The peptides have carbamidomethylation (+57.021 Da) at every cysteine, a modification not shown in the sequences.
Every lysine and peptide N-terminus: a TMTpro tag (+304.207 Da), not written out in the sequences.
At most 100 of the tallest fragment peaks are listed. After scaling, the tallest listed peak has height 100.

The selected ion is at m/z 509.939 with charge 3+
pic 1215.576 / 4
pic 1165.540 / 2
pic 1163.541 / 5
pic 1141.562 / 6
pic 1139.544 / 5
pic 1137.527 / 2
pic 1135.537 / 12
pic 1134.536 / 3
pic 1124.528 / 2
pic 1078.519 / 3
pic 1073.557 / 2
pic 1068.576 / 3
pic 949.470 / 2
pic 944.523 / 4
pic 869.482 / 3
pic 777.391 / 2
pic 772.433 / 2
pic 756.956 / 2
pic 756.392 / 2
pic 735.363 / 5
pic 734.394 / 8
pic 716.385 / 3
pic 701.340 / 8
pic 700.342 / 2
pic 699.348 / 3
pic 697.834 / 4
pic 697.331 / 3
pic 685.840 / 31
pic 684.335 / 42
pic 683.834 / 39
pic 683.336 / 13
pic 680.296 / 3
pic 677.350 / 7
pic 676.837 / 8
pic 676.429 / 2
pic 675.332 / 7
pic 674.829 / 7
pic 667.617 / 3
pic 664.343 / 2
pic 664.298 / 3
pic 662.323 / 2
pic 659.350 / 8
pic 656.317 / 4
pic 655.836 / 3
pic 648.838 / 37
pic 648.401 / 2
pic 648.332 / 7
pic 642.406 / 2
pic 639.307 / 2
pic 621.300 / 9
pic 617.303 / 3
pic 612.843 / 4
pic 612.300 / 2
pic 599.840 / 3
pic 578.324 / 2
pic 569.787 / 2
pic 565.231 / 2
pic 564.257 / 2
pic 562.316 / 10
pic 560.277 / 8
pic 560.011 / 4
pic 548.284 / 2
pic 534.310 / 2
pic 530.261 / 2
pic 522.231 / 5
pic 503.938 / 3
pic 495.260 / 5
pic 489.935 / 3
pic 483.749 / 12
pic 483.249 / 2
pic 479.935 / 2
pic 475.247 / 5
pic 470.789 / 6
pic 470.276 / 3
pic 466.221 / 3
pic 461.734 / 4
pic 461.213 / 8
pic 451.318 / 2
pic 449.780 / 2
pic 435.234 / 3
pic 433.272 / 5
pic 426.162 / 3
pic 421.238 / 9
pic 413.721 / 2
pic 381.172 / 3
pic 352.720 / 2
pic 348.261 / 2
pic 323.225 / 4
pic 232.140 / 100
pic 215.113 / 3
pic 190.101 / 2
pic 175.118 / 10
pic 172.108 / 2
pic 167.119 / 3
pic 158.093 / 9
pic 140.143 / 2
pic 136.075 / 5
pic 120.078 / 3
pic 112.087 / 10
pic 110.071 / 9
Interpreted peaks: 175.12 = y1+ +R, 232.14 = y2+ +G, 461.21 = y5+ +GGD, 560.28 = y6+ +V, 659.35 = y7+ +V, 772.43 = y8+ +L, 944.52 = y10+ +AT, 548.28 = y11++ +E(+21.98), 433.27 = b1+ +Q, 756.39 = b4+ +E(+21.98)AT, 869.48 = b5+ +L, 158.09 = y1-NH3+, 215.11 = y2-NH3+, 1078.52 = y11-NH3+, 503.94 = parent-H2O+++, 112.09 = R-NH3 immonium
ID: QEATLVVGGDGR, carrying a sodium ion in place of a proton (+21.982 Da) at an undetermined site
Estimated confidence: fairly high, 90%
From protein: Phosphoglucomutase-1 (PGM1, P36871) | Protein positions: 53-64 | Neutral mass: 1526.795 Da

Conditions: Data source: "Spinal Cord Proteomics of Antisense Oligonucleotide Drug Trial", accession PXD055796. The analysed material came from Homo sapiens. The sample: run type: fraction series; material: spinal cord tissue; extract: high-pH reversed-phase peptide fraction; fraction: 54. The sample was digested using trypsin. The peptide ions were fragmented by HCD; the mass spectrometer was Orbitrap Astral.